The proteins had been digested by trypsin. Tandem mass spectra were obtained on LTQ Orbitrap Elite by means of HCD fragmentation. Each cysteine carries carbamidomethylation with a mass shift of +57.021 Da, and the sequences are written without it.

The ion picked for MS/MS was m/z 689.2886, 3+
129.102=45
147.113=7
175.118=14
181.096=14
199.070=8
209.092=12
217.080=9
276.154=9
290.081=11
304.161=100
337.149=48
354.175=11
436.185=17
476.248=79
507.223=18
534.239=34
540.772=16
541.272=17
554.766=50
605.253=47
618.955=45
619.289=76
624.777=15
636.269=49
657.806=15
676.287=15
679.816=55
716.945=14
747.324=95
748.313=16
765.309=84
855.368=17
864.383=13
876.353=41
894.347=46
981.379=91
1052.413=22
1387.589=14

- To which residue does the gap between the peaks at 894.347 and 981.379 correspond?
  gap=87.032; residue=serine (S); residue mass=87.032

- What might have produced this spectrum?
  EPQKNESSNASEEEACEK
Confidence: secure, 99%

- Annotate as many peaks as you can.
  129.102: y1-H2O, 147.113: y1, 209.092: b2-H2O, 276.154: y2, 337.149: b3-H2O, 436.185: y3, 507.223: y4, 534.239: b10-H2O 2+, 636.269: y5, 765.309: y6, 894.347: y7, 981.379: y8, 1052.413: y9